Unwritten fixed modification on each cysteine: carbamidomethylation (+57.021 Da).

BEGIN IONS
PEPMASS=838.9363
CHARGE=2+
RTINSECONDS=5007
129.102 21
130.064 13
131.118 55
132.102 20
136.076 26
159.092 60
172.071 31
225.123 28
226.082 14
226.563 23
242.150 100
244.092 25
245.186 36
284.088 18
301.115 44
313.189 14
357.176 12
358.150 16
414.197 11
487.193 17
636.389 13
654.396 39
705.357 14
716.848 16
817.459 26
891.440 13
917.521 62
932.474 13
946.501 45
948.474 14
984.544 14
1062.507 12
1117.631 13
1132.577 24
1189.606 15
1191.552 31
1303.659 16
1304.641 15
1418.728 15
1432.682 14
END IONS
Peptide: LQANKVYEWGNELL
Assignment confidence: 99%
Also possible: n/a
Mods: none
Formula: C77H117N19O23
Share of listed intensity explained: 66%
Backbone bonds with an ion: 10 of 13
Protein: Uncharacterized protein (Ferpe_1343, H9UD27)
Position in protein: 749-762
Protein's organism: Fervidobacterium pennivorans
Precursor neutral mass: 1675.858 Da
Termini: one end was not made by the enzyme
Order not shown by the fragments: L1-Q2, N4-V6
Fragment assignments:
* 132.102 = y1
* 136.076 = imm(Y)
* 159.092 = imm(W)
* 172.071 = int(GN)
* 225.123 = b2-NH3
* 226.082 = int(NE-H2O)
* 242.150 = b2
* 244.092 = int(NE)
* 245.186 = y2
* 301.115 = int(GNE)
* 313.189 = b3
* 357.176 = int(NEL)
* 358.150 = int(WGN)
* 414.197 = int(GNEL)
* 487.193 = int(EWGN)
* 636.389 = b6-H2O
* 654.396 = b6
* 716.848 = b12++
* 817.459 = b7
* 946.501 = b8
* 1132.577 = b9
* 1189.606 = b10
* 1303.659 = b11
* 1432.682 = b12

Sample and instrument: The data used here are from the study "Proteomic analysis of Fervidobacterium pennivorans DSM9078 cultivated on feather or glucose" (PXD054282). Sample species: Fervidobacterium pennivorans DSM 9078. The sample: strain: DSM 9078; genome: CP003260. The peptides result from digestion with trypsin. Spectrometer: Orbitrap Exploris 480.